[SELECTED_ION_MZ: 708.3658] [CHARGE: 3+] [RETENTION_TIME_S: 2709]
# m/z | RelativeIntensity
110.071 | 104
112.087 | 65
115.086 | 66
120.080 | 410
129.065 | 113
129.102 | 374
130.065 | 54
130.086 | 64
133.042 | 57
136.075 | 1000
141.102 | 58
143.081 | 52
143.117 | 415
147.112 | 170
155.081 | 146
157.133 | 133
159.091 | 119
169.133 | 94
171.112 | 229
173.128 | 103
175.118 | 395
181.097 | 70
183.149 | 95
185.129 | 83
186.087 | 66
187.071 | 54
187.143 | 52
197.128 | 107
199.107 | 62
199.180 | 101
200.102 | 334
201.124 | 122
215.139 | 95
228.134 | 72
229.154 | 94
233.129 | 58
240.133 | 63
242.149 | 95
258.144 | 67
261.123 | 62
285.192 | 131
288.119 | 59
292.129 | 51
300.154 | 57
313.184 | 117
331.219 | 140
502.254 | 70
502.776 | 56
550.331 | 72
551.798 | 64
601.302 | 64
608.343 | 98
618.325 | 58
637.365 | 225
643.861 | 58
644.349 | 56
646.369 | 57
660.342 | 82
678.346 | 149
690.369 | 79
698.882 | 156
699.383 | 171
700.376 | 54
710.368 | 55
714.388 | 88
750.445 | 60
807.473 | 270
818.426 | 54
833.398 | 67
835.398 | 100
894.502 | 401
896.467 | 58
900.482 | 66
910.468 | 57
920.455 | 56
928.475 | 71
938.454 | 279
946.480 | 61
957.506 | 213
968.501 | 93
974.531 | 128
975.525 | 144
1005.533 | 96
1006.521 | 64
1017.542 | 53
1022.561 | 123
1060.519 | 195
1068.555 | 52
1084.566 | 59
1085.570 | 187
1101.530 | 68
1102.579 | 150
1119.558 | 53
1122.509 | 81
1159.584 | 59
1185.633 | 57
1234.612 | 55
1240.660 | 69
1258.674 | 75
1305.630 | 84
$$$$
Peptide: KVDFTSPYYQSGLSYLVR (0.99)
Precursor error: +1.0 ppm; Backbone bonds with an ion: 9 of 17; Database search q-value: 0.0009; Measured neutral mass: 2122.076 Da
Peak annotations:
175.118 y1
550.331 y4
637.365 y5
750.445 y6
807.473 y7
894.502 y8
1022.561 y9
1185.633 y10
678.346 b6
938.454 b8
1101.530 b9
1005.533 y9-NH3
502.776 y9-H2O^2
660.342 b6-H2O
920.455 b8-H2O
910.468 a8
240.133 internal SGL-H2O
258.144 internal SGL
112.087 imm R-NH3
120.080 imm F
136.075 imm Y

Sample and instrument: Experimental condition: organism: human gut metagenome; material: feces (ex vivo cultured gut microbiota). For digestion, trypsin was used. Fragmentation was carried out by HCD, with Orbitrap Exploris 480 as the instrument.